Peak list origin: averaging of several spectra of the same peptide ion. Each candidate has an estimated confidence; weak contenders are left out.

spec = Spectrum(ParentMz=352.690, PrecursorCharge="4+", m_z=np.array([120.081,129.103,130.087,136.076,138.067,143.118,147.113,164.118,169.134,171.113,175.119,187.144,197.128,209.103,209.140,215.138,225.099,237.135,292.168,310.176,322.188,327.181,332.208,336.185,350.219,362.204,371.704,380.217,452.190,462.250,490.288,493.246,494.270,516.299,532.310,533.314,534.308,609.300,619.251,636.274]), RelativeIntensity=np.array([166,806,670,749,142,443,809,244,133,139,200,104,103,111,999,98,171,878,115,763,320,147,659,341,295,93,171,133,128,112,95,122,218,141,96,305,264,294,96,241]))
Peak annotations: a2 209.140; b2 237.135; y1 147.113; y1-H2O 129.103; y2 310.176; immonium Y 136.076; y1-NH3 130.087; b3-H2O 332.208; b6^2 336.185; b3 350.219; b5 534.308; PSHAQD internal 636.274; SH internal 225.099; b7^2 371.704; b6-H2O^2 327.181; HAQD internal 452.190; b9^2 493.246; y2-H2O 292.168; HA internal 209.103
Candidates:
  HVLPSHAQDIYK: very high, 99%
Modified residues: none
From protein: Putative cation transport regulator ChaB (chaB, P0AE63)
Species: Escherichia coli
Order not fixed by the main ion series: H1-V2, P4-S5, Q8-D9

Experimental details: The biological material was derived from Escherichia coli. The technique used to fragment the peptides was HCD.